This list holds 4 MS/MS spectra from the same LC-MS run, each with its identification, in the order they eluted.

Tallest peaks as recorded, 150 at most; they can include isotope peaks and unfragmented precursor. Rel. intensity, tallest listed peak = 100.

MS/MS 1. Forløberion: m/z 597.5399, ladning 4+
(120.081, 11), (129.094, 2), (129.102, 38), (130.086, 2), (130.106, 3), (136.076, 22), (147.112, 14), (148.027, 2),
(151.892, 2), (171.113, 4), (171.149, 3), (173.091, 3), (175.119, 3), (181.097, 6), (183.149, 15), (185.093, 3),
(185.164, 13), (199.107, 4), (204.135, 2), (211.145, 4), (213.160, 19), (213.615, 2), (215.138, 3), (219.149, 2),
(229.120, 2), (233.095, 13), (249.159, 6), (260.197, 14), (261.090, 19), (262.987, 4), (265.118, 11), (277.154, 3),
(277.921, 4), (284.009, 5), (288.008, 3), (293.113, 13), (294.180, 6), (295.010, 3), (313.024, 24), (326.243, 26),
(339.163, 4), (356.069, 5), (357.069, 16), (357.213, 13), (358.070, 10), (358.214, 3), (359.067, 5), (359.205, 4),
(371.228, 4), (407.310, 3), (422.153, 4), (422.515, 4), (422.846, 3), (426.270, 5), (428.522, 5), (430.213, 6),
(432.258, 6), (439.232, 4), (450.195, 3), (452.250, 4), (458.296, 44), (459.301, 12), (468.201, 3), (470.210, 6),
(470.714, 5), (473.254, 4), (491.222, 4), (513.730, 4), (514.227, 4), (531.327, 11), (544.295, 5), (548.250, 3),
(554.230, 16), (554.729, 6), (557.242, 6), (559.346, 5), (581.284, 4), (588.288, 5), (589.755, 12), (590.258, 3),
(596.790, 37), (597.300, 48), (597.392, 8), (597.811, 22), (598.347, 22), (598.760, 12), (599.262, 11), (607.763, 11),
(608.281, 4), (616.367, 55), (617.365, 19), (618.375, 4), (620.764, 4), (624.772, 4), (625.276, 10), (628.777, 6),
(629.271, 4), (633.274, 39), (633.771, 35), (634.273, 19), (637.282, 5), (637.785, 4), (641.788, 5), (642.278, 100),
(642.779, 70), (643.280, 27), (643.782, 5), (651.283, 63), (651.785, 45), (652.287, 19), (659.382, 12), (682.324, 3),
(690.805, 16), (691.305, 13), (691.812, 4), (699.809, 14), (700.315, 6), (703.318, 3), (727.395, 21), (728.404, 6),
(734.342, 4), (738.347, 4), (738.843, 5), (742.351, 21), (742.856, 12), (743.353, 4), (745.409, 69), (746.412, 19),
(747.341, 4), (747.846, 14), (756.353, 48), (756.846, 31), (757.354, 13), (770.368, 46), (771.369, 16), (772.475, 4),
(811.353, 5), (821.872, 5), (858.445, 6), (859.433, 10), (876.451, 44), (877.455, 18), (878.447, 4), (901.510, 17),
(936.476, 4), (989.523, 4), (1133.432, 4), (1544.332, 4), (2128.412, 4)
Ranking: {"KLN(deam)DSDHQSSTSPLMEGTPTIK": "almost certain"}
Formula: C99H163N27O39S
Calculated monoisotopic mass: 2386.1322 Da
Species: Homo sapiens
Residues the ladder does not order: K1-N3, D4-H7, P19-T20
What each peak is:
ion	m/z
b12-H2O++	642.28
b12-H2O++ 13C	642.78
y7	745.41
b12++	651.28
y6	616.37
b14++	756.35
b12++ 13C	651.79
y8	876.45
y4	458.30
y1-H2O	129.10
b12-H2O++ 13C2	643.28
y7-H2O	727.40
internal ME	261.09
b12++ 13C2	652.29
y6 13C	617.37
y7 13C	746.41
y8 13C	877.46
b13-H2O++	690.81
internal PL-CO	183.15
y2	260.20
b14-NH3++	747.85
y1	147.11
b13++	699.81
internal ME-CO	233.10
b13-H2O++ 13C	691.31
b3	357.21
y4 13C	459.30
b11++	607.76
y8-NH3	859.43
b8++	470.21
y8-NH3++	430.21
y8-H2O	858.45
b10++	557.24
b13++ 13C	700.32
y7-H2O 13C	728.40
internal TP-H2O	181.10
b15++	821.87
b12-H2O++ 13C3	643.78
y5	559.35
b8++ 13C	470.71
b7	811.35
internal TP	199.11
internal TP-CO	171.11
b9++ 13C	514.23
b14-H2O++	747.34
b13-H2O++ 13C2	691.81
internal PL	211.15
b9++	513.73
y9	989.52
b15+++	548.25
internal SP	185.09
b3 13C	358.21
y1-H2O 13C	130.11
internal TI	215.14
internal LN(deam)	229.12
y1-NH3	130.09

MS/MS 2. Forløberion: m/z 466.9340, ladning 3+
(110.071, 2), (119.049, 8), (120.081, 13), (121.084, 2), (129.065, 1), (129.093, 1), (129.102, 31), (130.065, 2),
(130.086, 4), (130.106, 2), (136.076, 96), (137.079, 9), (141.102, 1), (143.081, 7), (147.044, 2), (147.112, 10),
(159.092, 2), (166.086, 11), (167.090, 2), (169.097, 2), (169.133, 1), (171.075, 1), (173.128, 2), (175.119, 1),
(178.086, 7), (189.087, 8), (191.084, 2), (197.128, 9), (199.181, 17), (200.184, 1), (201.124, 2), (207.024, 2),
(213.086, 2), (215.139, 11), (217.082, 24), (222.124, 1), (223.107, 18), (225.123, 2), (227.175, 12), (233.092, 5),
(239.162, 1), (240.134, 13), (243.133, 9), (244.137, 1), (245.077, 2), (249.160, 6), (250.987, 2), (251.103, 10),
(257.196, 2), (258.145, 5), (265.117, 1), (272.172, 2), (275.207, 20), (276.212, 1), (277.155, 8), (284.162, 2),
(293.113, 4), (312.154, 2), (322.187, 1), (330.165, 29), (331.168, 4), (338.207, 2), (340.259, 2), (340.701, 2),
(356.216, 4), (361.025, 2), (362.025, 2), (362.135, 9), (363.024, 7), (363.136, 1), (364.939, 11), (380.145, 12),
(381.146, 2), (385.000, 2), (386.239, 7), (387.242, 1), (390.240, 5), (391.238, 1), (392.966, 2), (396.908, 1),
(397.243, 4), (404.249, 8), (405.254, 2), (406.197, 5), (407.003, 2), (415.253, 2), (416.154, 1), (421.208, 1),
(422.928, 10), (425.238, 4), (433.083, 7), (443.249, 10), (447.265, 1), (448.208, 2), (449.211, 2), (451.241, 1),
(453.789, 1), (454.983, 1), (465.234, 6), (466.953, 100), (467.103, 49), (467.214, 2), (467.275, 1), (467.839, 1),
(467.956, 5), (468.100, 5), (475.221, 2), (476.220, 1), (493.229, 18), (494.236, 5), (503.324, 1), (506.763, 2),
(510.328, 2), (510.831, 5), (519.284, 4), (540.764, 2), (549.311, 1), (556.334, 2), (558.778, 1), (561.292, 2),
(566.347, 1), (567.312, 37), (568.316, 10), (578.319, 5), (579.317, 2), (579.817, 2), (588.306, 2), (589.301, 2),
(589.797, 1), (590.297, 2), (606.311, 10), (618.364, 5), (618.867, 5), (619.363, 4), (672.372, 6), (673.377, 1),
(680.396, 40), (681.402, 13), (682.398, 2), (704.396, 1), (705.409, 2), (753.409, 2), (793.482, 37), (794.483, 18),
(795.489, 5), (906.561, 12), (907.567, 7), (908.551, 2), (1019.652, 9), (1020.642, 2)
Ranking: {"YSELIILYEKK": "almost certain"}
Formula: C67H107N13O19
Calculated monoisotopic mass: 1397.7806 Da
Species: Homo sapiens
Residues the ladder does not order: none
What each peak is:
ion	m/z
Y immonium	136.08
y5	680.40
y4	567.31
y6	793.48
y1-H2O	129.10
internal SEL	330.17
internal SE	217.08
y2	275.21
y6 13C	794.48
a2	223.11
b4	493.23
internal LI-CO	199.18
internal EK-H2O	240.13
y5 13C	681.40
internal LI	227.18
y7	906.56
b3	380.15
internal EL-CO	215.14
y1	147.11
internal SELI	443.25
b2	251.10
y4 13C	568.32
b5	606.31
internal EL	243.13
b3-H2O	362.14
y8	1019.65
Y immonium 13C	137.08
internal SE-CO	189.09
internal LY	277.16
y3	404.25
y3-H2O	386.24
y7 13C	907.57
internal LY-CO	249.16
a4	465.23
internal EK	258.15
a5	578.32
y6 13C2	795.49
b2-H2O	233.09
y10++	618.36
internal LYE	406.20
b4 13C	494.24
internal ILY	390.24
y10++ 13C	618.87
internal SEL 13C	331.17
internal ELI	356.22
y6++	397.24
y1-NH3	130.09
internal YE	293.11
internal ILYE	519.28
internal LII	340.26
internal SEL-H2O	312.15
b4-H2O	475.22
y5++	340.70
y3 13C	405.25
internal EL-H2O	225.12
b5-H2O	588.31
y1-H2O 13C	130.11
y2-H2O	257.20
internal ELI-H2O	338.21
y4++	284.16
y8++	510.33
b3 13C	381.15
y2 13C	276.21
internal YE-CO	265.12
internal EL 13C	244.14
internal LI-CO 13C	200.18
y7++	453.79
internal YEK	421.21
b3-H2O 13C	363.14
b4-H2O 13C	476.22
internal IILY	503.32
y3-H2O 13C	387.24

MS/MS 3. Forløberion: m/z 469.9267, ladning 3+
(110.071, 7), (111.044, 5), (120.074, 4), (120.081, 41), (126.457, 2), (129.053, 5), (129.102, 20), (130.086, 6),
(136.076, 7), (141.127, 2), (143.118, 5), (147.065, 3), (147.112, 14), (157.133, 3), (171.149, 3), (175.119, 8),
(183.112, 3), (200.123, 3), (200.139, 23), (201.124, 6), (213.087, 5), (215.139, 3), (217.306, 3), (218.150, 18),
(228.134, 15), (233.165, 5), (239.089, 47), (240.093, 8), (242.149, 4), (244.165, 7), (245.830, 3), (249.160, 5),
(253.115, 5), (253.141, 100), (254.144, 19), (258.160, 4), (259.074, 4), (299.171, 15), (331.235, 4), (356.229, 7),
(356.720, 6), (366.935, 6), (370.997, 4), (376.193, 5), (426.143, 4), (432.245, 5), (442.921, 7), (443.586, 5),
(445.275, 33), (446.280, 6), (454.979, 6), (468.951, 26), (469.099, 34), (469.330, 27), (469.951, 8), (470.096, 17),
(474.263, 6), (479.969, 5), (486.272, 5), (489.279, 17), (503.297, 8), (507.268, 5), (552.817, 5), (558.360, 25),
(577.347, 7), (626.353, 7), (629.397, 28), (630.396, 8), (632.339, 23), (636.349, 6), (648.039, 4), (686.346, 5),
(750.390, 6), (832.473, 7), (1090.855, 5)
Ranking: {"KNLFEM(ox)AINLAK": "almost certain"}
Formula: C63H106N16O18S
Calculated monoisotopic mass: 1406.7592 Da
Species: Homo sapiens
Residues the ladder does not order: K1-L3
What each peak is:
ion	m/z
F immonium	120.08
y4	445.28
y6	629.40
y5	558.36
y2-H2O	200.14
b5	632.34
y1-H2O	129.10
y2	218.15
internal AIN	299.17
y1	147.11
b4	503.30
y6 13C	630.40
b3	356.23
y1-NH3	130.09
y2-NH3	201.12
y4 13C	446.28
b4-NH3	486.27
y3	331.24

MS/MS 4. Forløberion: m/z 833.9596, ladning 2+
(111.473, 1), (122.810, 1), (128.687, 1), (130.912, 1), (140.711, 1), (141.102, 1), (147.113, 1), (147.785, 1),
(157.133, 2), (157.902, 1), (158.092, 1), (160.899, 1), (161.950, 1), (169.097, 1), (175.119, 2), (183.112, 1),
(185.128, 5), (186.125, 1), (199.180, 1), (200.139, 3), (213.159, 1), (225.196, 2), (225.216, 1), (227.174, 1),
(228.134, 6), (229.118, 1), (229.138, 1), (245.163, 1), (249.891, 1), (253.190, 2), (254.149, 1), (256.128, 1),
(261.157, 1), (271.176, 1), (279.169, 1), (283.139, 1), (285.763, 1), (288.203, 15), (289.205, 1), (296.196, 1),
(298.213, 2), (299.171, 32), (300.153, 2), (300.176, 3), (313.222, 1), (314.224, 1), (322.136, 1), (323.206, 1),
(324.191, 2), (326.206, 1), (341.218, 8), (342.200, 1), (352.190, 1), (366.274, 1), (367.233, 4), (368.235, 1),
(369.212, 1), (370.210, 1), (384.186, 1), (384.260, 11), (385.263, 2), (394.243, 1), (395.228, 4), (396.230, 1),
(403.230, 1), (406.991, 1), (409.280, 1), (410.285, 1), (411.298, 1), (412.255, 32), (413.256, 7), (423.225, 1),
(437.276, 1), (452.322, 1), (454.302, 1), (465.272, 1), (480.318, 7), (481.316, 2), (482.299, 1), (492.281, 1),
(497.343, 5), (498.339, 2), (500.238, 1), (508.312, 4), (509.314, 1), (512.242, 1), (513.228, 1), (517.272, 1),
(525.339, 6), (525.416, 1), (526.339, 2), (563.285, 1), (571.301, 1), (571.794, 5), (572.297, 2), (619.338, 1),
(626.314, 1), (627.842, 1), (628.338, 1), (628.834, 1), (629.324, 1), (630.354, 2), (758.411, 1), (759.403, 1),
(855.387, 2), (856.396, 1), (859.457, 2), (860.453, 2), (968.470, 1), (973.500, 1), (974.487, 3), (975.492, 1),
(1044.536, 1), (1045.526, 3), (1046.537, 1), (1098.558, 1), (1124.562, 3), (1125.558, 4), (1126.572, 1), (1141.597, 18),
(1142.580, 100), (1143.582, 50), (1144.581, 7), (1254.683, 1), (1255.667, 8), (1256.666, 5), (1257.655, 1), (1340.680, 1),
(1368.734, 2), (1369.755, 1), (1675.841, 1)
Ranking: {"ALNLLPAN(deam)TQINDIR": "highly likely"}
Formula: C72H123N21O24
Calculated monoisotopic mass: 1665.9050 Da
Species: Homo sapiens
Residues the ladder does not order: A1-L2
What each peak is:
ion	m/z
y10	1142.58
y10 13C	1143.58
b4	412.26
b3	299.17
y2	288.20
a4	384.26
y11	1255.67
internal LNL	341.22
y10 13C2	1144.58
b4 13C	413.26
internal LN	228.13
b5	525.34
b2	185.13
y10++	571.79
y11 13C	1256.67
a5	497.34
b5-NH3	508.31
b4-NH3	395.23
y10-NH3	1125.56
internal LN-CO	200.14
y10-H2O	1124.56
y9	1045.53
y8	974.49
b3 13C	300.18
a2	157.13
a4 13C	385.26
y10++ 13C	572.30
y1	175.12
y7	859.46
y7 13C	860.45
b5 13C	526.34
y12	1368.73
y5	630.35
y10-NH3 13C	1126.57
y8 13C	975.49
y11++	628.34
y2 13C	289.21
y4	517.27
y9 13C	1046.54
internal LL	227.17
b5-NH3 13C	509.31
a3	271.18
b4-NH3 13C	396.23
internal LL-CO	199.18
internal PAN(deam)TQ	513.23
internal PA	169.10
y3	403.23
internal LNLL	454.30
internal PA-CO	141.10
y11++ 13C	628.83
internal DI	229.12
y6	758.41
y10-NH3++	563.29
internal PAN(deam)TQI	626.31
b4-H2O	394.24
internal LN 13C	229.14
y1-NH3	158.09

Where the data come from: The sample was sourced from Homo sapiens. The digestion used trypsin. Peptide fragmentation: HCD.